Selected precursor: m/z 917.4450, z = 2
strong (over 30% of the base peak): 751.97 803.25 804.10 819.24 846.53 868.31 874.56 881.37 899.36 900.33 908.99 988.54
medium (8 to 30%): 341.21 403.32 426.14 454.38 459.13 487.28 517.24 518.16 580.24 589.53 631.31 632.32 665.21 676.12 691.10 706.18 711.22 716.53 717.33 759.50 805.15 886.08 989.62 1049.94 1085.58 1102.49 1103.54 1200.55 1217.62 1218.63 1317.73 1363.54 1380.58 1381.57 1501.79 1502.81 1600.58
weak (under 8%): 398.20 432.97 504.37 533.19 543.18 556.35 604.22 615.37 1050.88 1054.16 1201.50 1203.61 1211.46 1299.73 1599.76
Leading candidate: LLNLYNDNN[Deamidated]KNNNNR
Conf.: fair, 80%
Close rivals: LLNLYNDNNKN[Deamidated]NNNR, speculative, 10%; LLNLYNDN[Deamidated]NKNNNNR, speculative, 5%
The fragments leave the site open.
Observed mass: 1832.875 Da
Explained peaks for the leading candidate:
403.32	y3
517.24	y4
631.31	y5
759.50	y6
874.56	y7
988.54	y8
1103.54	y9
1217.62	y10
1380.58	y11
691.10	y11(2+)
341.21	b3
454.38	b4
846.53	b7
1203.61	b10
1317.73	b11
716.53	b12(2+)
1085.58	y9-18
1200.55	y10-17
1299.73	b11-18
589.53	a5
989.62	y8 13C
1201.50	y10-17 13C
1218.63	y10 13C
1381.57	y11 13C

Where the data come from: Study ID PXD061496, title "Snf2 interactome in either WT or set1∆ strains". The specimen is from Saccharomyces cerevisiae. Snf2-GFP nanobody pull-downs; proteins stacked in NuPAGE gel, in-gel trypsin digestion. The sample: material: Snf2-GFP affinity purification; extract: GFP nanobody pull-down, in-gel trypsin digest. Cleaved with trypsin. The instrument used was Orbitrap Fusion. Low-resolution MS/MS; allow 0.5 m/z on fragment masses.